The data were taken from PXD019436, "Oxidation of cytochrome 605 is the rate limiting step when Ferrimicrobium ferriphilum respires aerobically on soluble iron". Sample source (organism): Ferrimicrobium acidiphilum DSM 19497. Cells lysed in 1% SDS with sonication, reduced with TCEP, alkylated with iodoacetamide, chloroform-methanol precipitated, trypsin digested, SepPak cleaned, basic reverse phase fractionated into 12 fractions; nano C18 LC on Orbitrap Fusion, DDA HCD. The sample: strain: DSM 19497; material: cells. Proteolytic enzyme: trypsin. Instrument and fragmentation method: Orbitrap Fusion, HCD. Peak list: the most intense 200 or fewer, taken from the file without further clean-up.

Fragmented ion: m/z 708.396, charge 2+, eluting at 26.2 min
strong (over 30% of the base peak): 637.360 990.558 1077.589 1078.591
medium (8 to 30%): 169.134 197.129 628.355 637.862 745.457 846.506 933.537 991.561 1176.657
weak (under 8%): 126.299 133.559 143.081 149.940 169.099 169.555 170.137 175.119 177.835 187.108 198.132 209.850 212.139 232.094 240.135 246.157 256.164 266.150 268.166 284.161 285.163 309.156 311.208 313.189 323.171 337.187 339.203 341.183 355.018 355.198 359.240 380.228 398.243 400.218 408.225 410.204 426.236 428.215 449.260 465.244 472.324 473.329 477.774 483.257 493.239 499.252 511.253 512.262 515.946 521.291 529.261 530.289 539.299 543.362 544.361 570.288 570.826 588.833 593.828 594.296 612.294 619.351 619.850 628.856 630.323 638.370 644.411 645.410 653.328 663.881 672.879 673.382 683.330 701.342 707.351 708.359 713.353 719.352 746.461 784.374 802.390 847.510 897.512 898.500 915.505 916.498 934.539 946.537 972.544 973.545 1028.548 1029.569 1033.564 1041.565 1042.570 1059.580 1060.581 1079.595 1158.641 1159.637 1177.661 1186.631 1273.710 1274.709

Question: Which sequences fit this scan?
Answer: {"AAPVSGSTTTALIAR": 0.99}

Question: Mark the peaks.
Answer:
  143.081 b2
  169.099 internal AP
  169.134 internal PV-28
  170.137 internal PV-28 isotope
  175.119 y1
  187.108 internal VS
  197.129 internal PV
  198.132 internal PV isotope
  212.139 a3
  232.094 internal SGS
  240.135 b3
  246.157 y2
  266.150 internal PVS-18
  268.166 internal APV
  284.161 internal PVS
  285.163 internal PVS isotope
  311.208 a4
  339.203 b4
  341.183 internal PVSG
  355.198 internal APVS
  359.240 y3
  398.243 a5
  408.225 b5-18
  426.236 b5
  428.215 internal PVSGS
  465.244 b6-18
  472.324 y4
  473.329 y4 isotope
  483.257 b6
  529.261 internal PVSGST
  530.289 y11-18^2+
  539.299 y11^2+
  543.362 y5
  544.361 y5 isotope
  570.288 b7
  588.833 y12^2+
  628.355 y13-18^2+
  628.856 y13-18^2+ isotope
  637.360 y13^2+
  637.862 y13^2+ isotope
  644.411 y6
  645.410 y6 isotope
  653.328 b8-18
  672.879 y14^2+
  673.382 y14^2+ isotope
  745.457 y7
  746.461 y7 isotope
  846.506 y8
  847.510 y8 isotope
  933.537 y9
  934.539 y9 isotope
  972.544 y10-18
  973.545 y10-18 isotope
  990.558 y10
  991.561 y10 isotope
  1059.580 y11-18
  1060.581 y11-18 isotope
  1077.589 y11
  1078.591 y11 isotope
  1079.595 y11 2nd isotope
  1158.641 y12-18
  1159.637 y12-18 isotope
  1176.657 y12
  1177.661 y12 isotope
  1273.710 y13
  1274.709 y13 isotope

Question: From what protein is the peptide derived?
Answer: Phosphomannomutase/phosphoglucomutase (algC, A0A0D8FVV0), residues 251 to 265.

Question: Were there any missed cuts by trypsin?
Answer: None present.

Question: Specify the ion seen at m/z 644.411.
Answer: Peak at m/z 644.411, assigned y6: the last 6 residues (TALIAR), charge 1+.